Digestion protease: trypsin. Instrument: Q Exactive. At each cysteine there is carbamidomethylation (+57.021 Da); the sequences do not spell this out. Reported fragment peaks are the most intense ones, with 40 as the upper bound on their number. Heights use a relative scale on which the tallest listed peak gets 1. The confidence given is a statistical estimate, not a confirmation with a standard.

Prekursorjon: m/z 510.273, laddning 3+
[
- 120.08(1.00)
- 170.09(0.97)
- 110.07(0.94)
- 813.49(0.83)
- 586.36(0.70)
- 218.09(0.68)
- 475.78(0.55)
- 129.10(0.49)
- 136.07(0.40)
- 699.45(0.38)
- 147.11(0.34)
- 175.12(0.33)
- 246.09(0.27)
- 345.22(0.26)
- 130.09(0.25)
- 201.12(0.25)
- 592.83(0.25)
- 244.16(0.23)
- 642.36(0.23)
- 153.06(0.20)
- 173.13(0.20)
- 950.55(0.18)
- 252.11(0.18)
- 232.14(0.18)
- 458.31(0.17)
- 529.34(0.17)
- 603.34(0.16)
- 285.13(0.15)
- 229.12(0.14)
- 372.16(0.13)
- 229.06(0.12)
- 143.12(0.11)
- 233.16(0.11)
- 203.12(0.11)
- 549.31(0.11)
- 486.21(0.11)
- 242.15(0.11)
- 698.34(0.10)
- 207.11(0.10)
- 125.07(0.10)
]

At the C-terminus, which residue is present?
Arginine, i.e. R.

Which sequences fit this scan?
1. NMVSFHNLGALLGR (near certain, 99%)

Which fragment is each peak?
175.12,y1
232.14,y2
345.22,y3
458.31,y4
529.34,y5
586.36,y6
699.45,y7
813.49,y8
950.55,y9
475.78,y9^2+
549.31,y10^2+
592.83,y11^2+
642.36,y12^2+
246.09,b2
229.06,b2-NH3
218.09,a2
242.15,internal LGA
252.11,internal HN
285.13,internal FH
372.16,internal SFH
486.21,internal SFHN
110.07,imm. H
120.08,imm. F

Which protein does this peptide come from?
Maestro heat-like repeat family member 1 (mroh1, A0A671WT89), residues 967 to 980.

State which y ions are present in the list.
y1, y2, y3, y4, y5, y6, y7, y8, y9, y10, y11 and y12.

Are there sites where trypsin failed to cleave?
No.